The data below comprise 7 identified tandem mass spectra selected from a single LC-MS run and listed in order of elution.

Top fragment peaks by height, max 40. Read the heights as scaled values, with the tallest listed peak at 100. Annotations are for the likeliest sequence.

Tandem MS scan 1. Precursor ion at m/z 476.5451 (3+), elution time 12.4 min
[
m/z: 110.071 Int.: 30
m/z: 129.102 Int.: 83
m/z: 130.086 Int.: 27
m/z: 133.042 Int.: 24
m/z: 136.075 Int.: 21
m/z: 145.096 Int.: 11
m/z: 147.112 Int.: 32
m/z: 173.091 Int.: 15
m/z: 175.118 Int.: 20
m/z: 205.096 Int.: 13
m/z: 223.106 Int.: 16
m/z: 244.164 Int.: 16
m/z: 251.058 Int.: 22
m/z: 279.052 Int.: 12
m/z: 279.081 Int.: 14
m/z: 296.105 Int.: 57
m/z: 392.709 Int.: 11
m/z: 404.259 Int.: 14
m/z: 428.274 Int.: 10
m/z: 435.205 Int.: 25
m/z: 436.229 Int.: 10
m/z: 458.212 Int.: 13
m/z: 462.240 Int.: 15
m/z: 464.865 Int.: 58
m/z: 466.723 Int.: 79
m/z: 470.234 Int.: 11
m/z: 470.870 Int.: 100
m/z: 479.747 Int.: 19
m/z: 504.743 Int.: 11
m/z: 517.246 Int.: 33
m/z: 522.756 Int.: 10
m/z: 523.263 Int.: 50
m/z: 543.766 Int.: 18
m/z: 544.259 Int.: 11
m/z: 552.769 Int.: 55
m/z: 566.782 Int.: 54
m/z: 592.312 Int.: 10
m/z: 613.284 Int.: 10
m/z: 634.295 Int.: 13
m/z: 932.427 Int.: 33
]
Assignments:
147.112  y1 +K
932.427  y8
466.723  y8^2
517.246  y9^2 +T
552.769  y10^2 +A
634.295  y11^2 +Y
129.102  y1-H2O
130.086  y1-NH3
223.106  y4-H2O^2
458.212  y8-NH3^2
543.766  y10-H2O^2
544.259  y10-NH3^2
133.042  a1
296.105  a2
470.870  precursor-NH3^3
145.096  AT-CO internal
173.091  AT internal
470.234  PTRD internal
136.075  imm(Y)
Top hit: C(cam)YATPTRDSNDK
Confidence: 90%
Elemental formula: C57H90N18O23S
Calculated mass: 1426.6147 Da
Precursor error: -0.9 ppm
Matched intensity: 60%
Order not shown by the fragments: P5-D11

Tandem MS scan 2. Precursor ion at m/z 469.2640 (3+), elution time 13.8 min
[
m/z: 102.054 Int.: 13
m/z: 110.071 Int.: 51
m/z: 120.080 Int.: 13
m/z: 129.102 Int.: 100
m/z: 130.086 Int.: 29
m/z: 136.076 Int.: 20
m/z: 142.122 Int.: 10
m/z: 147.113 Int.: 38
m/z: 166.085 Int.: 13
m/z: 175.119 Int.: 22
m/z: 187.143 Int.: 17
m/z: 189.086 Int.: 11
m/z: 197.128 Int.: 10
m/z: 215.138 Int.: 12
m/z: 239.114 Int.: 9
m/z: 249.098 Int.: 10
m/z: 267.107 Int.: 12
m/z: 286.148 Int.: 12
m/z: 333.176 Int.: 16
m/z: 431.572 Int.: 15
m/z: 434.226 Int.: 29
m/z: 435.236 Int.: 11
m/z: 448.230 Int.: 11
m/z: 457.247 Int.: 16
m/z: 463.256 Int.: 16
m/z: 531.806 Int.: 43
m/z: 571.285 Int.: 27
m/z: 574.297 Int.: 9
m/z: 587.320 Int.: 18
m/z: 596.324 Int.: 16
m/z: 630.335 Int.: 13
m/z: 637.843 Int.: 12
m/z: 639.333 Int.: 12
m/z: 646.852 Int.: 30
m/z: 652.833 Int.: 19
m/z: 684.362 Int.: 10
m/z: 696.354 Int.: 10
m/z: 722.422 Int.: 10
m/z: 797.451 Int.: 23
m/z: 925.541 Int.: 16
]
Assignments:
147.113  y1 +K
333.176  y3 +GE
434.226  y4 +T
571.285  y5 +H
286.148  y5^2
684.362  y6 +I
797.451  y7 +L
925.541  y8 +K
531.806  y9^2 +H
596.324  y10^2 +E
646.852  y11^2 +T
431.572  y11^3
215.138  b2 +LT
722.422  b6
630.335  b11^2
129.102  y1-H2O
130.086  y1-NH3
587.320  y10-H2O^2
637.843  y11-H2O^2
197.128  b2-H2O
187.143  a2
463.256  precursor-H2O^3
239.114  HT internal
249.098  EH-H2O internal
267.107  EH internal
102.054  imm(E)
110.071  imm(H)
Top hit: LTEHKLIHTGEK
Confidence: 99%
Elemental formula: C62H104N18O19
Calculated mass: 1404.7725 Da
Precursor error: -1.7 ppm
Matched intensity: 77%
Order not shown by the fragments: G10-E11

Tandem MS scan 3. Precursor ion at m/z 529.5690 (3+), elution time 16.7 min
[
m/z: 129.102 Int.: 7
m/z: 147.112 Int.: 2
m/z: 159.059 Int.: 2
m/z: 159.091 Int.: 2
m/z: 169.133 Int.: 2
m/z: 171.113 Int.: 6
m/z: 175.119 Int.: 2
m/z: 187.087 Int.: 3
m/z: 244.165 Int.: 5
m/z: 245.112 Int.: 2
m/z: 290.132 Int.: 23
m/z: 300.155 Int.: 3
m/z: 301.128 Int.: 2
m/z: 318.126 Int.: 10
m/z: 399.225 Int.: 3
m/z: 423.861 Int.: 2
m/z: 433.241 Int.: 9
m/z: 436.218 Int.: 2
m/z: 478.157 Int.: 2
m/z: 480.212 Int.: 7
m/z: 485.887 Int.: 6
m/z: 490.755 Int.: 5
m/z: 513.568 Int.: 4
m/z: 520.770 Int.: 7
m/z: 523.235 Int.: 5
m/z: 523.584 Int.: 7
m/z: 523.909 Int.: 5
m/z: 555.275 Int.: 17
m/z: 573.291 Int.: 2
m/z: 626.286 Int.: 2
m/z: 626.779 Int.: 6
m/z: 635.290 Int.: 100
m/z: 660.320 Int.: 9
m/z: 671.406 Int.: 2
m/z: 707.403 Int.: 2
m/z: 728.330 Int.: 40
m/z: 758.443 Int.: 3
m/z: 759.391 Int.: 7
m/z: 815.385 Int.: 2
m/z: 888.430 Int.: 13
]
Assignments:
175.119  y1 +R
433.241  y7^2
490.755  y8^2 +D
555.275  y9^2 +E
635.290  y10^2 +C(cam)
423.861  y10^3
728.330  y11^2 +W
485.887  y11^3
318.126  b2 +MW
478.157  b3 +C(cam)
626.286  y10-H2O^2
626.779  y10-NH3^2
290.132  a2
159.091  imm(W)
Top hit: MWC(cam)EDTAQPHRR
Confidence: 99%
Elemental formula: C65H99N23O20S2
Calculated mass: 1585.6878 Da
Precursor error: -1.7 ppm
Matched intensity: 67%
Order not shown by the fragments: T6-R11

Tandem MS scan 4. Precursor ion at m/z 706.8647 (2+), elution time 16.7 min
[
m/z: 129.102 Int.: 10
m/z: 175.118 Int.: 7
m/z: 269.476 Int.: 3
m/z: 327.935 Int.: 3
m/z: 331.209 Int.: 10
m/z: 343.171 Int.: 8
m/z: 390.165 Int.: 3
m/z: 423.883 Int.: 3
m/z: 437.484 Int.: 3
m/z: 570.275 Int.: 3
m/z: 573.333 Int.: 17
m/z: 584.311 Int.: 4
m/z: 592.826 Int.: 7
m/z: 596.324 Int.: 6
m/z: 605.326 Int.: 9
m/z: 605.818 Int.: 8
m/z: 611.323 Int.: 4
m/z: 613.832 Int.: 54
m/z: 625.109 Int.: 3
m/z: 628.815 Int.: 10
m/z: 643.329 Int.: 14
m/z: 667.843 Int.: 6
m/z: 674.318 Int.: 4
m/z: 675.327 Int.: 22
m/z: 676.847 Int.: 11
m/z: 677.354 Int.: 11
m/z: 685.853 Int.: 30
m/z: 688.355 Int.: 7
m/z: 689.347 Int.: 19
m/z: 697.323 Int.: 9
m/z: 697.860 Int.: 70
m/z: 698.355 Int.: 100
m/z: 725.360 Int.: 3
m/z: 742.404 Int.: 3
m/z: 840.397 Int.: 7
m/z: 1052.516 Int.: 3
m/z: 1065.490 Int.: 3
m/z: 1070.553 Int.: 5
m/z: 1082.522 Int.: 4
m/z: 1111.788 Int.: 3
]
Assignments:
175.118  y1 +R
331.209  y3 +GV
573.333  y5 +IE
688.355  y6 +D
1070.553  y9 +PRE
613.832  y10^2 +R
343.171  b3 +ADR
596.324  b5 +PR
725.360  b6 +E
840.397  b7 +D
1082.522  b9 +IE
570.275  b10^2 +G
605.326  y10-NH3^2
1065.490  b9-NH3
697.860  precursor-H2O^2
698.355  precursor-NH3^2
Top hit: ADRPREDIEGVR
Confidence: 99%
Elemental formula: C57H97N21O21
Calculated mass: 1411.7168 Da
Precursor error: -1.4 ppm
Matched intensity: 61%
Order not shown by the fragments: A1-D2, P4-R5, I8-E9

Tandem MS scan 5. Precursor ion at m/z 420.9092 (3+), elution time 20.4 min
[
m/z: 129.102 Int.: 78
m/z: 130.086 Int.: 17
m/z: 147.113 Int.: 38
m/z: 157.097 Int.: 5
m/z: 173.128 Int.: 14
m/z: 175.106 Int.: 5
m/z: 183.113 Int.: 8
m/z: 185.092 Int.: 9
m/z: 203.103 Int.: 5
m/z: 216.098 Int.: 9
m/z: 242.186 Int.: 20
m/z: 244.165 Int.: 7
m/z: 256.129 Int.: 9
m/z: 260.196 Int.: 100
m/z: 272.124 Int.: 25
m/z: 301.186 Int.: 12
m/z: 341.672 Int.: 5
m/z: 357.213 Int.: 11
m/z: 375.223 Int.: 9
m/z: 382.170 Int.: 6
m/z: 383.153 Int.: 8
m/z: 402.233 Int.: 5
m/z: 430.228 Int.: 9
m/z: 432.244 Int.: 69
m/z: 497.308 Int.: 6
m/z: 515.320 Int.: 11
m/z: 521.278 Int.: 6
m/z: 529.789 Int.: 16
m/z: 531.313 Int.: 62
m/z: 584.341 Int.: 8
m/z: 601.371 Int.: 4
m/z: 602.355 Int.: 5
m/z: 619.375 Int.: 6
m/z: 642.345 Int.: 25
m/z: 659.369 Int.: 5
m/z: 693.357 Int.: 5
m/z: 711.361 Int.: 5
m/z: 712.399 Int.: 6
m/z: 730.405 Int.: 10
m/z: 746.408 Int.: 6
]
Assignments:
147.113  y1 +K
260.196  y2 +L
375.223  y3 +D
432.244  y4 +G
531.313  y5 +V
659.369  y6 +Q
746.408  y7 +S
242.186  b2 +LK
515.320  b5 +TTA
602.355  b6 +S
730.405  b7 +Q
129.102  y1-H2O
130.086  y1-NH3
357.213  y3-H2O
642.345  y6-NH3
497.308  b5-H2O
584.341  b6-H2O
712.399  b7-H2O
157.097  VG internal
175.106  TT-CO internal
185.092  TT-H2O internal
203.103  TT internal
216.098  SQ internal
272.124  VGD internal
402.233  KTTA internal
Top hit: LKTTASQVGDLK
Confidence: 99%
Elemental formula: C54H97N15O19
Calculated mass: 1259.7085 Da
Precursor error: -2.2 ppm
Matched intensity: 82%
Order not shown by the fragments: L1-K2, T3-A5

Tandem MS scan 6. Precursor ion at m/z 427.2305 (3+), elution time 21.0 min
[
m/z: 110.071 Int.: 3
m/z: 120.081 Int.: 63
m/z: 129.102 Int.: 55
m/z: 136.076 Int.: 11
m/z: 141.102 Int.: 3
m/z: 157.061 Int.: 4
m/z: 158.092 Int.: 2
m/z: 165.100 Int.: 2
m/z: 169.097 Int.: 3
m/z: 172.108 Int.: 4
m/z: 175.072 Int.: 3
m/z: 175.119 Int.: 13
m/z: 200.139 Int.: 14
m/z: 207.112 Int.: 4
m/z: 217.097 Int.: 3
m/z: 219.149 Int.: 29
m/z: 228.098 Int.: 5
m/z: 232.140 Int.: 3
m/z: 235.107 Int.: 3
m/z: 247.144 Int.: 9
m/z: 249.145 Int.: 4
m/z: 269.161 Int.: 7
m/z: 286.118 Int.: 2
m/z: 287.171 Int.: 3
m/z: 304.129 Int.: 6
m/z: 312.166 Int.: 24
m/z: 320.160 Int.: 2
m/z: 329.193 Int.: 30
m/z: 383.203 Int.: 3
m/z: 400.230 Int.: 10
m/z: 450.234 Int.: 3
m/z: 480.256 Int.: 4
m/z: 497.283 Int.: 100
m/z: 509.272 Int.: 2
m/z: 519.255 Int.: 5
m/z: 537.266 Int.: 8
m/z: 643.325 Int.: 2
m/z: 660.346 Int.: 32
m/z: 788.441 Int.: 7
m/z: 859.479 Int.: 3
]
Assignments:
175.119  y1 +R
232.140  y2 +G
329.193  y3 +P
165.100  y3^2
400.230  y4 +A
497.283  y5 +P
249.145  y5^2
660.346  y6 +Y
788.441  y7 +K
859.479  y8 +A
247.144  b2 +VF
158.092  y1-NH3
312.166  y3-NH3
383.203  y4-NH3
480.256  y5-NH3
643.325  y6-NH3
219.149  a2
141.102  PA-CO internal
157.061  SS-H2O internal
169.097  PA internal
175.072  SS internal
200.139  AK internal
207.112  FS-CO internal
217.097  FS-H2O internal
235.107  FS internal
269.161  SAK-H2O internal
287.171  SAK internal
450.234  SAKY internal
120.081  imm(F)
136.076  imm(Y)
Top hit: VFSSAKYPAPGR
Confidence: 99%
Elemental formula: C59H90N16O16
Calculated mass: 1278.6721 Da
Precursor error: -1.9 ppm
Matched intensity: 81%
Order not shown by the fragments: V1-F2

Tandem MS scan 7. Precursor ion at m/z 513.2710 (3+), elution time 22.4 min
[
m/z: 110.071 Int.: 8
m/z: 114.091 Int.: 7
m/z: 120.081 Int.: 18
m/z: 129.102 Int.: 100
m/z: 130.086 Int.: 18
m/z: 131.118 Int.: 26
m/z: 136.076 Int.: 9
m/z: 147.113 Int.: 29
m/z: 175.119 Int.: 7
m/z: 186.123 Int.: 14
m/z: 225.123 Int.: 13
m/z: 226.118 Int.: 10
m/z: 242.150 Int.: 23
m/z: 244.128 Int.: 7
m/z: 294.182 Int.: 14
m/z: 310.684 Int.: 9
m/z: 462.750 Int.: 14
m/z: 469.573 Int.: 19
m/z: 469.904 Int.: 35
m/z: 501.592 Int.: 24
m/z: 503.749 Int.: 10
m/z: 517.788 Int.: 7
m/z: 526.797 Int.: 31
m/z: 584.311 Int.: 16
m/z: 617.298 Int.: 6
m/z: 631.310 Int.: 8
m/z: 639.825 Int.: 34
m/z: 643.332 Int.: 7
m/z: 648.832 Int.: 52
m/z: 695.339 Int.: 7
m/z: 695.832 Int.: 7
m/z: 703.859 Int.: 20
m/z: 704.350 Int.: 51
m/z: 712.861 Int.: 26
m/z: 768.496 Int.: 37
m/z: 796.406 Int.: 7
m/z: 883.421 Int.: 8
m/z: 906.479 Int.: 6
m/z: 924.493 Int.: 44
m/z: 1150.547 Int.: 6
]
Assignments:
147.113  y1 +K
294.182  y2 +F
924.493  y7
462.750  y7^2
526.797  y8^2 +K
584.311  y9^2 +D
648.832  y10^2 +E
712.861  y11^2 +Q
242.150  b2 +LQ
129.102  y1-H2O
130.086  y1-NH3
906.479  y7-H2O
517.788  y8-H2O^2
639.825  y10-H2O^2
703.859  y11-H2O^2
704.350  y11-NH3^2
225.123  b2-NH3
244.128  DK internal
120.081  imm(F)
136.076  imm(Y)
Top hit: LQEDKPDRVYFK
Confidence: 99%
Elemental formula: C70H108N18O21
Calculated mass: 1536.7936 Da
Precursor error: -1.6 ppm
Matched intensity: 67%
Order not shown by the fragments: P6-Y10

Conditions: The sample: run type: standard. These are HCD spectra. These are synthetic peptides, not a digest.